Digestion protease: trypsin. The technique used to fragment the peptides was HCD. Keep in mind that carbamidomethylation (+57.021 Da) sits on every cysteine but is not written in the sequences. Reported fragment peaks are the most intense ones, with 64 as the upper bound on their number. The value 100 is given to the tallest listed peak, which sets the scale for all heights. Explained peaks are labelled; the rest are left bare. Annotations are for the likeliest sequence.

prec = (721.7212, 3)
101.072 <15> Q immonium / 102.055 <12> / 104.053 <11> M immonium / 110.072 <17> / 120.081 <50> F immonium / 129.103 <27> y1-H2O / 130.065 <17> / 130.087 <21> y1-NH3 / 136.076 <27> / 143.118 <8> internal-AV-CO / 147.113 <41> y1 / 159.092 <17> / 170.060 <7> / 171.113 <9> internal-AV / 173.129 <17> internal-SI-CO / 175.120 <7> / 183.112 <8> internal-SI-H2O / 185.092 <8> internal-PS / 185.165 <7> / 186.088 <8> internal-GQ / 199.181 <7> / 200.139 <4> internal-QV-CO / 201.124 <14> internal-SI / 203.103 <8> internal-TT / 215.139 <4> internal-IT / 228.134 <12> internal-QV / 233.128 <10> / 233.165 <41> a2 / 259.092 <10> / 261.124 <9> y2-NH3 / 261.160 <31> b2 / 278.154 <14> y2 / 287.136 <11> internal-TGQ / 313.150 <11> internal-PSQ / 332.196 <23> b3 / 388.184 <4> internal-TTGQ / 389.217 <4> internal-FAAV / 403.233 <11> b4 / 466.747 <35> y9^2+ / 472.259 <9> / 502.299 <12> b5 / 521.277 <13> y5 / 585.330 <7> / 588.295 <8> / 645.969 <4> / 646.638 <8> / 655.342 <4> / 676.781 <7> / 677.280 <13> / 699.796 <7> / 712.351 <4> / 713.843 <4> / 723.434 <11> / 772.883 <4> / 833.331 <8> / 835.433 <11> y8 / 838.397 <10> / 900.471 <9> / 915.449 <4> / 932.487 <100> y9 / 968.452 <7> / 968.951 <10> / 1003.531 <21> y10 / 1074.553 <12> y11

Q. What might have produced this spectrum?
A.
* LFAAVSITTGQAAPSQVSGVMK (prob. 99%)

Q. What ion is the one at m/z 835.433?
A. m/z: 835.433 | Ion: y8 | Description: the last 8 residues (SQVSGVMK), charge 1+